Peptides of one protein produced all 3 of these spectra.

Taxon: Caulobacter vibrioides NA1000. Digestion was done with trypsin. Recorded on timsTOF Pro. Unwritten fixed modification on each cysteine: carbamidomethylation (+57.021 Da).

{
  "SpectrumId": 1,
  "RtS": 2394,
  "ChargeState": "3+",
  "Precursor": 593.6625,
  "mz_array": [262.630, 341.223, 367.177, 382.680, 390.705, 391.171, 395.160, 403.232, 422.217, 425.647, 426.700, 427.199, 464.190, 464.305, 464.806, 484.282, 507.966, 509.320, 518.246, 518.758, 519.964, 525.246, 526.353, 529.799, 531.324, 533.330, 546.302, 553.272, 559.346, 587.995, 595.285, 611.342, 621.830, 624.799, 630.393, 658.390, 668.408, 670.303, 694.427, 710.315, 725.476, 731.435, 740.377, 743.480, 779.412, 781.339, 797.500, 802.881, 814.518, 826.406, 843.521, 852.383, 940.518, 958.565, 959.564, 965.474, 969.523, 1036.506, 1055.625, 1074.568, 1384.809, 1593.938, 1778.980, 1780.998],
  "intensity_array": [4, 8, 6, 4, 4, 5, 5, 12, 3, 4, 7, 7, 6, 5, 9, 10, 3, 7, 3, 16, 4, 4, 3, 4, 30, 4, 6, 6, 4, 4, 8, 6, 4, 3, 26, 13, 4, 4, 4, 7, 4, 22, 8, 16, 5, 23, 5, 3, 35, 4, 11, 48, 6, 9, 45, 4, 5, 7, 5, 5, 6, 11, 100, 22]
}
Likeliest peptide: DAAHSVEAAIALVKANAK
Chance of being right: 0.99
Annotation: 1778.980 (precursor) | 852.383 (b9) | 814.518 (y8) | 531.324 (y5) | 630.393 (y6) | 781.339 (b8) | 743.480 (y7) | 518.758 (b11^2+) | 403.232 (y4) | 710.315 (b7) | 427.199 (b9^2+ isotope) | 426.700 (b9^2+) | 1036.506 (b11) | 1384.809 (y14) | 464.190 (b5-H2O) | 391.171 (b8^2+) | 464.305 (y9^2+) | 395.160 (b4) | 797.500 (y8-NH3) | 965.474 (b10) | 587.995 (precursor-NH3^3+) | 507.966 (y15^3+)

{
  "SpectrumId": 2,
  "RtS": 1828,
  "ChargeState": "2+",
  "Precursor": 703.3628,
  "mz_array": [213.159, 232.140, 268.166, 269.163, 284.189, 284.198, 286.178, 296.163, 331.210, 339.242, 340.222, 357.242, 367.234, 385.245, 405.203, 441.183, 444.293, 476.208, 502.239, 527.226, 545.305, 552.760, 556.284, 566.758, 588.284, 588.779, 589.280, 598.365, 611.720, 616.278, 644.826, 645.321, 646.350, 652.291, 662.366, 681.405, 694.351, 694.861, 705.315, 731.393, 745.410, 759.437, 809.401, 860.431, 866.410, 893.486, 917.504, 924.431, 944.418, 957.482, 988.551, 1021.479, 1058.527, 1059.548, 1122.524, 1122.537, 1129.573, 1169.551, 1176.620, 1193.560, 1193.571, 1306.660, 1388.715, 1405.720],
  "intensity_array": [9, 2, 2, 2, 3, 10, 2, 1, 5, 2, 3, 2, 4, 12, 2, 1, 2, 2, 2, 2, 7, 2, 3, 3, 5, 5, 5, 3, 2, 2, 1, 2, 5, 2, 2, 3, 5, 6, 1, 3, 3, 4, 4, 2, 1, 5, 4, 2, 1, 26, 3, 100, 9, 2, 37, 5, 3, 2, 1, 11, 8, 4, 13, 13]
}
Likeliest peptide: VIATPDM(+15.99)M(+15.99)ALVGR
Chance of being right: 0.99
Annotation: 1021.479 (y9) | 1122.524 (y10) | 957.482 (y9-CH4SO) | 1405.720 (precursor) | 385.245 (b4) | 1193.560 (y11) | 284.198 (b3) | 1058.527 (y10-CH4SO) | 213.159 (b2) | 694.351 (precursor-H2O^2+) | 588.284 (y11-H2O^2+) | 331.210 (y3) | 589.280 (y11-NH3^2+ isotope) | 588.779 (y11-NH3^2+) | 1306.660 (y12) | 809.401 (y7) | 367.234 (b4-H2O) | 598.365 (y6-CH4SO) | 1129.573 (y11-CH4SO) | 662.366 (y6) | 232.140 (y2) | 268.166 (internal IAT-H2O) | 286.178 (internal IAT) | 924.431 (y8) | 552.760 (y10-H2O^2+) | 405.203 (y7^2+) | 645.321 (y12-NH3^2+) | 860.431 (y8-CH4SO) | 444.293 (y4) | 502.239 (y9-H2O^2+) | 944.418 (b9-H2O) | 644.826 (y12-H2O^2+)

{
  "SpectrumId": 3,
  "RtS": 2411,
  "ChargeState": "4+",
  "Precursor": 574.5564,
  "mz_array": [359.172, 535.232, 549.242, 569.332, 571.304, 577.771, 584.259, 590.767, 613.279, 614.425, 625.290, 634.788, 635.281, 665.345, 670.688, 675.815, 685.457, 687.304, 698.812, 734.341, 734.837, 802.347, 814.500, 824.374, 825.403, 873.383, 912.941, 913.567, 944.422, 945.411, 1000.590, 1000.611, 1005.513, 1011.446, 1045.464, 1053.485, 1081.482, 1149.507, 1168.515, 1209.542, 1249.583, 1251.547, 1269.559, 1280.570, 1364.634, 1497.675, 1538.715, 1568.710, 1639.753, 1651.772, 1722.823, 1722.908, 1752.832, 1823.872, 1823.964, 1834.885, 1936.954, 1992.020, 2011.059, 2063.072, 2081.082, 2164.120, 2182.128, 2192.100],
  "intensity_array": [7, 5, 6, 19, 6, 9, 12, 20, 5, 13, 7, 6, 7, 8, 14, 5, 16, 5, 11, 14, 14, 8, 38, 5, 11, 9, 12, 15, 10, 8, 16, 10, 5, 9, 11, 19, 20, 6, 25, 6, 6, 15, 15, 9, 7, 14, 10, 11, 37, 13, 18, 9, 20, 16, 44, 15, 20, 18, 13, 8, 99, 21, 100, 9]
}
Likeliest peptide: ITAWTGDRDAAHSVEAAIALVK
Chance of being right: 0.99
Annotation: 2182.128 (y21) | 2081.082 (y20) | 1823.964 (y18) | 814.500 (y8) | 2164.120 (y21-H2O) | 1752.832 (b17) | 1936.954 (b19) | 569.332 (y11^2+) | 1992.020 (y19-H2O) | 685.457 (y7) | 913.567 (y9) | 670.688 (y19^3+) | 614.425 (y6) | 1000.611 (y10) | 1722.908 (y17) | 2063.072 (y20-H2O) | 1364.634 (b13-H2O) | 359.172 (internal TAW) | 1005.513 (y19^2+)

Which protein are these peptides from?
Large ribosomal subunit protein uL1 (rplA, B8H0P3).

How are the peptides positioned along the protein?
ITAWTGDRDAAHSVEAAIALVK (8-29), DAAHSVEAAIALVKANAK (16-33), VIATPDMMALVGR (112-124).

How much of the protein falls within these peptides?
Sequence coverage: 39/229 residues, 17%.